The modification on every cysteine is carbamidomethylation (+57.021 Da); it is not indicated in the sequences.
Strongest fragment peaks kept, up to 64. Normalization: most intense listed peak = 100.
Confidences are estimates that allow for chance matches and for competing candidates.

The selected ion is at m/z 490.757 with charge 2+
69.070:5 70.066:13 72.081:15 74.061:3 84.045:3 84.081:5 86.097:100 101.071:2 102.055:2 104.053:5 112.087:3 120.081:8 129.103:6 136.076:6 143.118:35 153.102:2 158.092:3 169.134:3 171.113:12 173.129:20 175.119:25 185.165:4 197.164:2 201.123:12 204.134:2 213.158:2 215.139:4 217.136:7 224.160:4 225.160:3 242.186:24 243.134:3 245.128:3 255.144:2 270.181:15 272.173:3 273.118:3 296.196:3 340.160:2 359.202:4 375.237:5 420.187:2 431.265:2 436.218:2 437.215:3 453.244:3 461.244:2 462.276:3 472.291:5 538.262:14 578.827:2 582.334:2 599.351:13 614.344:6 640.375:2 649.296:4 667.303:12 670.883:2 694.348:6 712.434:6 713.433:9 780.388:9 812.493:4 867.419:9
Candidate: ISIETFDR
Reliability: 99%
Other contenders: none
Modifications: none; Neutral mass: 979.499 Da
Ion assignments: 86.097: immonium L/I | 175.119: y1+ | 173.129: a2+ | 538.262: y4+ | 667.303: y5+ | 201.123: b2+ | 867.419: y7+ | 780.388: y6+ | 120.081: immonium F | 649.296: y5-H2O+ | 215.139: int. IE-CO | 158.092: y1-NH3+ | 273.118: y2-NH3+ | 84.045: immonium E-H2O | 112.087: immonium R-NH3 | 243.134: int. IE | 74.061: immonium T | 437.215: y3+ | 296.196: b3-H2O+ | 102.055: immonium E | 420.187: y3-NH3+

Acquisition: The sample derives from Streptomyces peucetius subsp. caesius. Digested with trypsin. The instrument was Q Exactive HF, and the fragmentation method was HCD.